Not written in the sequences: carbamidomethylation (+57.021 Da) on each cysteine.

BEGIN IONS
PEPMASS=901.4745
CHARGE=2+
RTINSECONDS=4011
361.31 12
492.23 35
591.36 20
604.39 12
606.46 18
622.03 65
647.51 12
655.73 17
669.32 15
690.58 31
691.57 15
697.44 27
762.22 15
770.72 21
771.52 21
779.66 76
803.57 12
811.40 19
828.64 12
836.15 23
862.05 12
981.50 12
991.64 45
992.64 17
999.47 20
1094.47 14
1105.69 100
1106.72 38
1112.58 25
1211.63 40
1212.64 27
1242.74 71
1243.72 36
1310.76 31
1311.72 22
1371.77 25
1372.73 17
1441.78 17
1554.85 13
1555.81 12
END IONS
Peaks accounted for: 361.31 is y3; 492.23 is y4; 591.36 is y5; 690.58 is y6; 803.57 is y7; 991.64 is y9; 1105.69 is y10; 1242.74 is y11; 622.03 is y11++; 1371.77 is y12; 779.66 is y13++; 836.15 is y14++; 697.44 is b5; 811.40 is b6; 999.47 is b8; 1112.58 is b9; 1211.63 is b10; 606.46 is b10++; 1310.76 is b11; 1441.78 is b12; 1554.85 is b13; 828.64 is b14++; 981.50 is b8-H2O; 1094.47 is b9-H2O; 669.32 is a5; 691.57 is y6 13C; 992.64 is y9 13C; 1106.72 is y10 13C; 1212.64 is b10 13C; 1243.72 is y11 13C; 1311.72 is b11 13C; 1372.73 is y12 13C; 1555.81 is b13 13C
Ranked matches:
  MLWEHNSTIVVMLTK (high, 99%)
Modified residues: none
Formula: C81H132N20O22S2
Matched intensity: 90%
Bonds covered: 13 of 14
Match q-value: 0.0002

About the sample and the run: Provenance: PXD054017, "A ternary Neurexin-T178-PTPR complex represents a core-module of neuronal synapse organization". Species listed for the study: Mus musculus and Rattus norvegicus. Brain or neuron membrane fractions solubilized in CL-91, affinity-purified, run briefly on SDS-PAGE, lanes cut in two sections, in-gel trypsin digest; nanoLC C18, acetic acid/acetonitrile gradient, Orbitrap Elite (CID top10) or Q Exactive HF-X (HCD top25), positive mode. The sample: material: brain membrane fraction; treatment: affinity purification with anti-NRX1-3; method: Orbitrap Elite, CID top10. The digestion used trypsin. Ion dissociation was performed by CID. Fragments were measured at unit resolution, so match them within 0.5 m/z.